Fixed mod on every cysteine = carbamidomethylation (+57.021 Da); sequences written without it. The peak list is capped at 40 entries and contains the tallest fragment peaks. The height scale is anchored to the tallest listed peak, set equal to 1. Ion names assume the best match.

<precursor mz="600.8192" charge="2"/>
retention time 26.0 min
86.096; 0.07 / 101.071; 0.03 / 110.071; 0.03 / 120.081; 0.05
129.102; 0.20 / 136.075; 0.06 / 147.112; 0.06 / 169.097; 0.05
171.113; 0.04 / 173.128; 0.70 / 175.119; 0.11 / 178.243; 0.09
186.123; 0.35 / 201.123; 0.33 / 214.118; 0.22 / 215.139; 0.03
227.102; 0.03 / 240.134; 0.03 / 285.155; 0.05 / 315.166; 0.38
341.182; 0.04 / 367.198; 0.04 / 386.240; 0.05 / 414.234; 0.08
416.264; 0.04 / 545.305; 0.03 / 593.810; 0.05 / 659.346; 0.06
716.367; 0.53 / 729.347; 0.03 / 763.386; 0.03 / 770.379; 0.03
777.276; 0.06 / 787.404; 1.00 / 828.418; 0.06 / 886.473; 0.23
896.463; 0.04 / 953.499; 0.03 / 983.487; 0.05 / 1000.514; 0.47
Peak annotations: 175.12 -> y1, 416.26 -> y3, 545.31 -> y4, 659.35 -> y5, 716.37 -> y6, 787.40 -> y7, 886.47 -> y8, 1000.51 -> y9, 201.12 -> b2, 315.17 -> b3, 414.23 -> b4, 770.38 -> y7-NH3, 983.49 -> y9-NH3, 173.13 -> a2, 386.24 -> a4, 171.11 -> internal VA, 186.12 -> internal VN-CO, 214.12 -> internal VN, 285.16 -> internal NVA, 86.10 -> imm(L/I), 101.07 -> imm(Q)
Possible sequences: {"TVNVAGNEQIR": "99%"}
Theoretical neutral mass: 1199.6258 Da
Mass error: -1.7 ppm
Share of listed intensity explained: 83%
Cleavages seen: 8 of 10
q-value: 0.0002
Observed mass: 1199.624 Da

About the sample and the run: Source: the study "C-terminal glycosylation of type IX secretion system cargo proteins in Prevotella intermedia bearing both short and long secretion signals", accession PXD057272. The material is from Prevotella intermedia ATCC 25611 = DSM 20706. Conditions of this sample: strain: ATCC 25611; medium: brain-heart infusion and tryptic soy broth with hemin, vitamin K and cysteine; time: 24 h growth. The peptides come from proteins digested with trypsin. Instrument = Orbitrap Fusion Lumos; fragmentation = HCD.